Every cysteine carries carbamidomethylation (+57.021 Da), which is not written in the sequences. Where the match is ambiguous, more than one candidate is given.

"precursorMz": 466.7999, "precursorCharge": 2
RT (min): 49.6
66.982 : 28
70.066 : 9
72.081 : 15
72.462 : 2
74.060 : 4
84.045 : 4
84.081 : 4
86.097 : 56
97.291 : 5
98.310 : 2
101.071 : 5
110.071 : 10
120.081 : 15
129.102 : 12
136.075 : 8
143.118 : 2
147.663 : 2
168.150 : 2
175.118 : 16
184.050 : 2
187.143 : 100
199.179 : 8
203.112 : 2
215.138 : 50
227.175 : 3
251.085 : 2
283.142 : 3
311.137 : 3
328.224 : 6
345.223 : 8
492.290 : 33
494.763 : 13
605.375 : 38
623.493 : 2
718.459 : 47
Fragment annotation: Imm-V 72.08 | a1 74.06 | Imm-L/I 86.10 | Imm-F 120.08 | y1 175.12 | a2 187.14 | LL-CO internal 199.18 | b2 215.14 | LL internal 227.18 | b3 328.22 | y3 345.22 | y4 492.29 | y5 605.38 | y6 718.46
Peptide call: TLLLFAVR 99%
Modified residues: none
Monoisotopic mass: 931.5855 Da
Error: -0.3 ppm
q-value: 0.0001
Protein's organism: Toxoplasma gondii
Observed mass: 931.585 Da

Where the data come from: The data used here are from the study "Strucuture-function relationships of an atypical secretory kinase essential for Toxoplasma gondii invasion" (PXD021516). Sample source (organism): Toxoplasma gondii GT1. Protease for the digest: trypsin. The instrument used was Q Exactive Plus.